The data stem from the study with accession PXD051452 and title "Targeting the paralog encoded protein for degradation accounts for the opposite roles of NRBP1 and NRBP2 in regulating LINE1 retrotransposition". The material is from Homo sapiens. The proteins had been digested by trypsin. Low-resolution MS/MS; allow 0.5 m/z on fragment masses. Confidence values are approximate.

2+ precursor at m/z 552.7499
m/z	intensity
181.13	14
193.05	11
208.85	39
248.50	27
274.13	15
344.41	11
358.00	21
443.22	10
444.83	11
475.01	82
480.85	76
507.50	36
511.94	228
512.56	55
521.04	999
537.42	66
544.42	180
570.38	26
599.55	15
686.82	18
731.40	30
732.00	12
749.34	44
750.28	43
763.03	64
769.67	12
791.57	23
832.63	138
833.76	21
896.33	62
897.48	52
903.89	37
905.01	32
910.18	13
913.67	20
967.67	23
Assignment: HAM(ox)LEM(ox)NAR
How sure: secure
Chemical formula: C43H73N15O15S2
Monoisotopic mass: 1103.4852 Da
Precursor mass error: +0.0 ppm
Bonds covered: 2 of 8
Source protein: Citron Rho-interacting kinase (CIT, O14578)
Residues: 1128-1136
Measured neutral mass: 1103.485 Da
Ions assigned: y8-H2O++ 475.01; y7 896.33; y6 749.34; y6-H2O 731.40; a5 570.38; a2 181.13